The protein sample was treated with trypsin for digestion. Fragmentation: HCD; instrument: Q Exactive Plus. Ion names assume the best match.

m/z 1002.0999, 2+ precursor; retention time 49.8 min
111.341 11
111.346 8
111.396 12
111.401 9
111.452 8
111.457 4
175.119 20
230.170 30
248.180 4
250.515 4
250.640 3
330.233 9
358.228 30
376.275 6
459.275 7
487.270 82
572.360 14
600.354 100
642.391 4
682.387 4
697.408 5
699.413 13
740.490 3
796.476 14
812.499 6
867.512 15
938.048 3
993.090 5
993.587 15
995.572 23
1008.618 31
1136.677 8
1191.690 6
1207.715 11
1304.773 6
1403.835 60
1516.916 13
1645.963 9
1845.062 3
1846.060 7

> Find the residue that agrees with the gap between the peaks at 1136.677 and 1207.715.
Observed difference: 71.038. Matching residue: alanine (A). Residue mass: 71.037.

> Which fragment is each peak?
175.119,y1
230.170,tag ion
330.233,a1
358.228,b1
459.275,a2
487.270,b2
572.360,a3
600.354,b3
642.391,y6
682.387,y7-NH3
697.408,b4
699.413,y7
796.476,b5
812.499,y8
867.512,b6
993.090,precursor-H2O 2+
993.587,precursor-NH3 2+
995.572,b7
1008.618,y10
1136.677,y11
1191.690,b9
1207.715,y12
1304.773,b10
1403.835,y14
1516.916,y15
1645.963,y16

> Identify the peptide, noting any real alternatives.
[TMT6plex]-QELPVAQPVLGPSGLLR 99%

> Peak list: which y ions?
y1, y6, y7, y8, y10, y11, y12, y14, y15 and y16.

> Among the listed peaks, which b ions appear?
b1, b2, b3, b4, b5, b6, b7, b9 and b10.

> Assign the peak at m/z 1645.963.
It is y16 at m/z 1645.963: the last 16 residues (ELPVAQPVLGPSGLLR), charge 1+.

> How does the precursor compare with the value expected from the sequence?
With a calculated m/z of 1002.0962, the error comes to +3.7 ppm.